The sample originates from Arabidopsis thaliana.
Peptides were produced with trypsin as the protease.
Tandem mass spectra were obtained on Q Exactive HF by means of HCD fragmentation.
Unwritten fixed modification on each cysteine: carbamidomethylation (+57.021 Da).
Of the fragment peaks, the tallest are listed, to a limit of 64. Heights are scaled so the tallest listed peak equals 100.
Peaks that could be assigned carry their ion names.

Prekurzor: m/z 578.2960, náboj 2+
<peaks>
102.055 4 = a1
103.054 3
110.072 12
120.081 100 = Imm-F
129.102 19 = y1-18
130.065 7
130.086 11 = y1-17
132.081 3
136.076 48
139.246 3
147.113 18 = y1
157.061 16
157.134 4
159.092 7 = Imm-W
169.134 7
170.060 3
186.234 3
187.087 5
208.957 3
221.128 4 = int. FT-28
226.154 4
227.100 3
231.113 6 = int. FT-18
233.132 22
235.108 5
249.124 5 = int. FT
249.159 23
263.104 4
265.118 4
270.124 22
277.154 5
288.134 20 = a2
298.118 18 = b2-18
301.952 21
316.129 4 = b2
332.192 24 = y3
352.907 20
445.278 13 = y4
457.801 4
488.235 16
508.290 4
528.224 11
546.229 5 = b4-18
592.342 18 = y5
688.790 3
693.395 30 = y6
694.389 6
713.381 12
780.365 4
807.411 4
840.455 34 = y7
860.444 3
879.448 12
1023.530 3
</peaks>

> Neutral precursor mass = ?
1154.577 Da, calculated as (m/z − 1.00728) × 2.

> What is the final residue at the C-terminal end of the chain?
Lysine, written K.

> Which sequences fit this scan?
EWFTFIGQK
Probability correct: 99%
Lower-ranked matches: none in contention

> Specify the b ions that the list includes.
b2.

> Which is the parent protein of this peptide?
Patched family protein (ATNPC1-2, F4JTN1), residues 189 to 197; the same sequence is also encoded elsewhere (other genes: 10).

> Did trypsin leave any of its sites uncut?
It has none.

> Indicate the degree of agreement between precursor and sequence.
m/z calculated: 578.2953. Resulting error: +1.2 ppm.